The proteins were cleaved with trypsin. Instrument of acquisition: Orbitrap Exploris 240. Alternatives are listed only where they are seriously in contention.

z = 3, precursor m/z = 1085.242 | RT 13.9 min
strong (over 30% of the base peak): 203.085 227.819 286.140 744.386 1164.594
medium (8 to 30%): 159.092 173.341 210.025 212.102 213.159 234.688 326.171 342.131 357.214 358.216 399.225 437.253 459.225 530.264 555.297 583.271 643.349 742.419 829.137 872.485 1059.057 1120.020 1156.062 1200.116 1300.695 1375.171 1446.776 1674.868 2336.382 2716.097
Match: VADVIMILAPDEIQADIFNAEIKPNLSEGK (confidence 0.90)
Calculated monoisotopic mass: 3252.6952 Da; Cleavages seen: 8 of 29; Source protein: Ketol-acid reductoisomerase (NADP(+)) (ilvC, A0A6C7US81); Location: 74-103; Order not shown by the fragments: V1-D3, V4-I7, P10-A15, D16-I17, F18-I22, P24-K30
Peaks accounted for: y7 (744.39); y8 (872.49); y13 (1446.78); y15 (1674.87); y21(2+) (1164.59); y22(2+) (1200.12); b3 (286.14); b7 (742.42); int(PDE) (342.13); int(IMI) (358.22); int(ADVI) (399.23); int(DVIM) (459.23); int(PDEIQ) (583.27)